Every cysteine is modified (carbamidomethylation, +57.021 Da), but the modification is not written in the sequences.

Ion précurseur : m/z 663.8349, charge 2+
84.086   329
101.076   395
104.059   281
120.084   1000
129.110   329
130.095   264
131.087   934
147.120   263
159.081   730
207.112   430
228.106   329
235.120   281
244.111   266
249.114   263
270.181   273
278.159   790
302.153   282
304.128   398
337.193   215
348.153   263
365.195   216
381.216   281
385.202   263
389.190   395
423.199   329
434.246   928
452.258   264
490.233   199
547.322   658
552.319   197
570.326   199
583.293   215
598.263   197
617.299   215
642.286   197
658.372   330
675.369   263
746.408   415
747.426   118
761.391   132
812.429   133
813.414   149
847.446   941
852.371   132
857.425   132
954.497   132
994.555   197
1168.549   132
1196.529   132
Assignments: y2 = 278.159; y4 = 434.246; y5 = 547.322; y6 = 675.369; y7 = 746.408; y8 = 847.446; y9 = 994.555; b2 = 159.081; y6-NH3 = 658.372; y7-NH3^2+ = 365.195; b3-H2O = 228.106; internal-IGV = 270.181
Shortlist:
  SASSFTAQIGVMK | confident
Modifications: none | Molecular formula: C57H95N15O19S | Intensity explained: 37% | Neutral mass: 1325.655 Da | Stretches of unproven order: S1-A2, G10-V11, M12-K13

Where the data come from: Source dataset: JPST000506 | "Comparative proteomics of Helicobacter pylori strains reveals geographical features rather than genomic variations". Conditions of this sample: organism: Helicobacter pylori. Proteins were cut into peptides with trypsin.